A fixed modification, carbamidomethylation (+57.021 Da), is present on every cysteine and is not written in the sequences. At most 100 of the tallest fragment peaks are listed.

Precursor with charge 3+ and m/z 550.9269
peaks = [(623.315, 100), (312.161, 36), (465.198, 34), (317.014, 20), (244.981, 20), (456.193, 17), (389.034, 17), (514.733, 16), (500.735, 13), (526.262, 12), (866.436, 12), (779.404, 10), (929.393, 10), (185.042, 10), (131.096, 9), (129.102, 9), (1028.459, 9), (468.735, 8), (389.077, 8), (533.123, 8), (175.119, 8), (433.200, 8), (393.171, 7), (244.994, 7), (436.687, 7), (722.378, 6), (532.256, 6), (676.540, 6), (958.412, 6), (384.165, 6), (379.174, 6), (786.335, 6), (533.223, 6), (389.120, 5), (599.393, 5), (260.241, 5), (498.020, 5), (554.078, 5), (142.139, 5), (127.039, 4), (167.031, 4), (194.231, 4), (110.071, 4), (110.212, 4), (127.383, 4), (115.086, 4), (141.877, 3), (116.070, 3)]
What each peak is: none made
Peptide call: unassigned

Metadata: Species sampled: Arabidopsis thaliana. Recorded for this sample: material: aerial parts; treatment: wind 4 m/s for 5 min; genotype: MKK1-TurboID transgenic. Instrument = Orbitrap Fusion Lumos.